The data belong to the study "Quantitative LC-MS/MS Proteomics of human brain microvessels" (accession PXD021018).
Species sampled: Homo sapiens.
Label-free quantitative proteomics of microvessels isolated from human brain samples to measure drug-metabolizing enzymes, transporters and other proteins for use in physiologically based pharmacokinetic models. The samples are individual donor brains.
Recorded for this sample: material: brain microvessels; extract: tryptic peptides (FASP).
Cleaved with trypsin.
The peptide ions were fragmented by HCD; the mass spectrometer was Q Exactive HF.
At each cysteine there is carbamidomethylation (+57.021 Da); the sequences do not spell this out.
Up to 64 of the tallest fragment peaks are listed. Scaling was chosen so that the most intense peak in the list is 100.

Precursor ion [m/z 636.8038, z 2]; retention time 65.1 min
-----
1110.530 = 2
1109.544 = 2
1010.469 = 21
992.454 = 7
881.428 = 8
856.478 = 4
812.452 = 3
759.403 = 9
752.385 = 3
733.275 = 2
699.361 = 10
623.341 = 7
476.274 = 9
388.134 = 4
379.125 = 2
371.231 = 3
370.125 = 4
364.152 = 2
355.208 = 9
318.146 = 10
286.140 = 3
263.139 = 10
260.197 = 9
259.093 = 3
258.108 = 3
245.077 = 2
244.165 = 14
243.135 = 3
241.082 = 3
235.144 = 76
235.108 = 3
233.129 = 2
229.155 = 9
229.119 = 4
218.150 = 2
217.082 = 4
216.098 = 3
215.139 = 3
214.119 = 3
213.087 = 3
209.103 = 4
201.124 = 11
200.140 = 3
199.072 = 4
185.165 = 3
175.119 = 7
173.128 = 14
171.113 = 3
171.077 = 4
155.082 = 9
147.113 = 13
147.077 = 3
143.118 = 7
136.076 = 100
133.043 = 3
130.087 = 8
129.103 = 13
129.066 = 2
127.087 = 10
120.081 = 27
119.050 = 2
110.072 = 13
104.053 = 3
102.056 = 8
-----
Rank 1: YVEEEFSEIK (near certain)
Mods: none; Precursor error: +0.7 ppm; Backbone bonds with an ion: 8 of 9; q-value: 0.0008; Source protein: Monocarboxylate transporter 8 (SLC16A2, P36021); Location: 345-354; Order not fixed by the main ion series: S7-E8
Marked peaks: 102.056 = Imm-E | 120.081 = Imm-F | 129.103 = y1-H2O | 130.087 = y1-NH3 | 136.076 = Imm-Y | 147.113 = y1 | 199.072 = SE-H2O internal | 201.124 = VE-CO internal | 215.139 = EI-CO internal | 217.082 = SE internal | 229.119 = VE internal | 235.108 = FS internal | 235.144 = a2 | 241.082 = EE-H2O internal | 243.135 = EI internal | 259.093 = EE internal | 260.197 = y2 | 263.139 = b2 | 364.152 = EFS internal | 370.125 = EEE-H2O internal | 371.231 = y3-H2O | 388.134 = EEE internal | 476.274 = y4 | 623.341 = y5 | 752.385 = y6 | 881.428 = y7 | 992.454 = y8-H2O | 1010.469 = y8 | 1109.544 = y9